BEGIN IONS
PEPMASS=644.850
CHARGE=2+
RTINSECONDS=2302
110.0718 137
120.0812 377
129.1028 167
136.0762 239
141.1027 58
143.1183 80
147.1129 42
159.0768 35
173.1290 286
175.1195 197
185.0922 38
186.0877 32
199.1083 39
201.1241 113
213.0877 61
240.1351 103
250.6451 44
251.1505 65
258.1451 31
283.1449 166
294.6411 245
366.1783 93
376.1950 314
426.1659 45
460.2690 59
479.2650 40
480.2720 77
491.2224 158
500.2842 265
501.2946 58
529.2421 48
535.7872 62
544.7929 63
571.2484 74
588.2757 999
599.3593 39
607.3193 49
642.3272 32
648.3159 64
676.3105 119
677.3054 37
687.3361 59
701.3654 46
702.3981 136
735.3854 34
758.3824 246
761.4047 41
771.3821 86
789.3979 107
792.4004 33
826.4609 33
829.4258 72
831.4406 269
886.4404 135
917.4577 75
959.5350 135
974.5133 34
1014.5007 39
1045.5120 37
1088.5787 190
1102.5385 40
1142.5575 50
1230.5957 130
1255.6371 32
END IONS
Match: SIEKELEWVR (99%)
Monoisotopic mass: 1287.6823 Da
Share of listed intensity explained: 22%
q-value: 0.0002
Fragment annotation:
| m/z | ion |
|---|---|
| 173.1290 | a2 |
| 831.4406 | y6 |
| 175.1195 | y1 |
| 1088.5787 | y8 |
| 702.3981 | y5 |
| 959.5350 | y7 |
| 201.1241 | b2 |
| 480.2720 | y7++ |
| 544.7929 | y8++ |
| 535.7872 | y8-H2O++ |
| 460.2690 | y3 |

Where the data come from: enzyme=trypsin. Instrument: Orbitrap Fusion Lumos (fragmentation by HCD).